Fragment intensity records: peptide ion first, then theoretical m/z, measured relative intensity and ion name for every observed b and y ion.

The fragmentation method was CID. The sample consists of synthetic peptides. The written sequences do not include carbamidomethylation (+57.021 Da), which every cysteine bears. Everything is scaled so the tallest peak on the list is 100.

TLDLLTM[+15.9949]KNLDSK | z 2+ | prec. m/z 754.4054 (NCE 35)
[215.139, 3] b2
[234.145, 40] y2
[330.166, 37] b3
[349.172, 14] y3
[426.218, 5] y7^2
[443.250, 20] b4
[462.256, 11] y4
[466.760, 1] b8^2
[476.742, 4] y8^2
[523.781, 2] b9^2
[533.284, 6] y9^2
[556.334, 14] b5
[576.299, 35] y5
[580.323, 1] b10^2
[589.826, 56] y10^2
[637.837, 4] b11^2
[647.340, 59] y11^2
[657.382, 8] b6
[681.353, 5] b12^2
[703.882, 5] y12^2
[704.394, 35] y6
[804.417, 4] b7
[851.429, 23] y7
[932.512, 20] b8
[952.477, 90] y8
[1046.555, 9] b9
[1065.561, 36] y9
[1159.639, 17] b10
[1178.645, 10] y10
[1274.666, 100] b11
[1293.672, 14] y11
[1361.698, 10] b12

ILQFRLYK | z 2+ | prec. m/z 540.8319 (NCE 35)
[227.175, 16] b2
[310.176, 9] y2
[329.705, 1] b5^2
[355.234, 7] b3
[386.247, 1] b6^2
[423.260, 6] y3
[427.748, 51] y6^2
[467.779, 3] b7^2
[484.290, 85] y7^2
[502.302, 3] b4
[579.361, 10] y4
[658.404, 13] b5
[726.430, 56] y5
[771.488, 23] b6
[854.488, 100] y6
[934.551, 48] b7
[967.572, 11] y7

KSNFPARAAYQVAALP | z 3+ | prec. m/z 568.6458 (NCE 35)
[216.134, 1] b2
[229.155, 1] y2
[239.126, 1] b4^2
[300.192, 1] y3
[323.171, 1] b6^2
[330.177, 1] b3
[371.229, 1] y4
[401.222, 1] b7^2
[470.297, 1] y5
[472.259, 1] b9^2
[477.246, 1] b4
[553.791, 2] b10^2
[574.298, 1] b5
[598.356, 1] y6
[614.346, 1] y12^2
[645.336, 1] b6
[667.354, 1] b12^2
[702.873, 3] b13^2
[738.391, 17] b14^2
[761.419, 1] y7
[788.418, 2] y15^2
[794.933, 100] b15^2
[801.437, 1] b7
[832.456, 1] y8
[872.474, 1] b8
[903.493, 1] y9
[943.511, 1] b9
[1106.574, 1] b10
[1130.632, 1] y11
[1227.684, 1] y12
[1234.633, 1] b11

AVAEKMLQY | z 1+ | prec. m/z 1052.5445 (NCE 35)
[310.140, 1] y2
[371.193, 7] b4
[423.224, 1] y3
[499.287, 11] b5
[554.264, 3] y4
[630.328, 43] b6
[682.359, 13] y5
[743.412, 68] b7
[811.402, 9] y6
[871.471, 100] b8
[882.439, 15] y7
[981.507, 1] y8

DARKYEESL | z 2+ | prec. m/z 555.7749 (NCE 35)
[187.071, 1] b2
[219.134, 5] y2
[236.137, 1] b4^2
[317.669, 1] b5^2
[343.172, 3] b3
[348.177, 3] y3
[382.190, 2] b6^2
[446.712, 12] b7^2
[462.743, 3] y7^2
[471.267, 5] b4
[477.219, 1] y4
[490.228, 19] b8^2
[498.261, 100] y8^2
[634.331, 4] b5
[640.282, 1] y5
[763.373, 11] b6
[768.377, 2] y6
[892.416, 10] b7
[924.479, 1] y7
[979.448, 1] b8
[995.516, 1] y8

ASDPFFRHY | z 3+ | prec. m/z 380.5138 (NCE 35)
[159.076, 12] b2
[160.074, 1] y2^2
[182.081, 12] y1
[238.124, 1] y3^2
[274.103, 5] b3
[371.156, 10] b4
[385.193, 1] y5^2
[411.201, 1] b7^2
[433.719, 63] y6^2
[475.241, 1] y3
[479.730, 5] b8^2
[491.233, 100] y7^2
[518.225, 1] b5
[534.749, 58] y8^2
[622.310, 1] y4
[769.378, 1] y5
[866.431, 1] y6

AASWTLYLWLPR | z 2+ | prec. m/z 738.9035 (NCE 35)
[230.114, 1] b3
[272.172, 66] y2
[385.256, 100] y3
[416.193, 2] b4
[424.245, 1] y6^2
[517.241, 5] b5
[531.311, 1] y8^2
[571.335, 86] y4
[624.350, 6] y9^2
[630.325, 17] b6
[667.866, 5] y10^2
[684.419, 49] y5
[703.385, 1] y11^2
[793.388, 13] b7
[847.482, 72] y6
[906.472, 31] b8
[960.567, 29] y7
[1061.614, 26] y8
[1092.551, 61] b9
[1205.635, 75] b10
[1247.693, 2] y9
[1302.688, 2] b11
[1334.726, 1] y10

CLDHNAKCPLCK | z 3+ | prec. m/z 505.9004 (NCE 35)
[147.113, 1] y1
[154.075, 1] y2^2
[210.617, 1] y3^2
[259.144, 3] y4^2
[263.608, 1] b4^2
[274.122, 5] b2
[307.143, 7] y2
[320.629, 1] b5^2
[339.159, 13] y5^2
[356.148, 1] b6^2
[389.149, 9] b3
[403.207, 8] y6^2
[420.195, 10] b7^2
[420.228, 10] y3
[438.725, 6] y7^2
[495.747, 12] y8^2
[500.210, 100] b8^2
[517.280, 35] y4
[526.208, 3] b4
[564.276, 19] y9^2
[605.279, 9] b10^2
[621.790, 67] y10^2
[640.251, 5] b5
[677.311, 26] y5
[678.332, 16] y11^2
[685.294, 15] b11^2
[711.288, 12] b6
[805.406, 4] y6
[839.383, 7] b7
[876.443, 1] y7
[990.486, 1] y8
[999.414, 1] b8
[1096.466, 1] b9

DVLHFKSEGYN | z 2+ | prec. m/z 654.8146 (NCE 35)
[215.103, 10] b2
[296.124, 4] y2
[306.661, 1] b5^2
[328.187, 4] b3
[349.161, 1] y6^2
[353.146, 4] y3
[370.708, 1] b6^2
[414.224, 1] b7^2
[465.246, 46] b4
[478.745, 7] b8^2
[482.188, 8] y4
[491.225, 100] y8^2
[507.256, 3] b9^2
[547.767, 76] y9^2
[569.220, 9] y5
[588.788, 84] b10^2
[597.301, 16] y10^2
[612.314, 37] b5
[697.315, 36] y6
[740.409, 19] b6
[827.441, 28] b7
[844.384, 98] y7
[956.484, 26] b8
[981.442, 51] y8
[1013.505, 10] b9
[1094.526, 9] y9
[1176.568, 20] b10

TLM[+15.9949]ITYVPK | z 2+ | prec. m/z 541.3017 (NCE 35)
[215.139, 21] b2
[244.166, 33] y2
[343.234, 13] y3
[362.174, 13] b3
[434.236, 55] y7^2
[475.258, 10] b4
[490.778, 4] y8^2
[506.297, 12] y4
[576.306, 6] b5
[607.345, 27] y5
[720.429, 41] y6
[739.370, 5] b6
[838.438, 36] b7
[867.464, 100] y7
[935.491, 2] b8
[980.549, 1] y8

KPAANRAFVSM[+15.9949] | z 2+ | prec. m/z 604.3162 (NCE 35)
[226.155, 6] b2
[253.085, 17] y2
[297.192, 2] b3
[352.154, 6] y3
[355.209, 1] b7^2
[368.229, 2] b4
[428.743, 6] b8^2
[456.224, 1] y8^2
[478.277, 21] b9^2
[482.272, 3] b5
[491.742, 1] y9^2
[499.222, 7] y4
[521.793, 26] b10^2
[540.269, 100] y10^2
[570.259, 4] y5
[638.373, 3] b6
[709.410, 3] b7
[726.360, 5] y6
[840.403, 7] y7
[856.479, 11] b8
[911.440, 10] y8
[955.547, 16] b9
[982.477, 18] y9
[1042.579, 7] b10
[1079.530, 26] y10

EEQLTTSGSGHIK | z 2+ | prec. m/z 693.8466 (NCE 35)
[259.092, 1] b2
[260.197, 2] y2
[343.185, 1] y7^2
[387.151, 5] b3
[393.709, 1] y8^2
[397.256, 1] y3
[444.233, 1] y9^2
[454.277, 5] y4
[500.235, 3] b4
[541.309, 3] y5
[564.804, 11] y11^2
[598.331, 13] y6
[601.283, 4] b5
[620.794, 1] b12^2
[629.325, 2] y12^2
[685.363, 100] y7
[702.330, 1] b6
[786.410, 26] y8
[789.362, 2] b7
[846.384, 1] b8
[887.458, 33] y9
[933.416, 1] b9
[990.437, 1] b10
[1000.542, 10] y10
[1127.496, 4] b11
[1128.601, 3] y11
[1240.580, 5] b12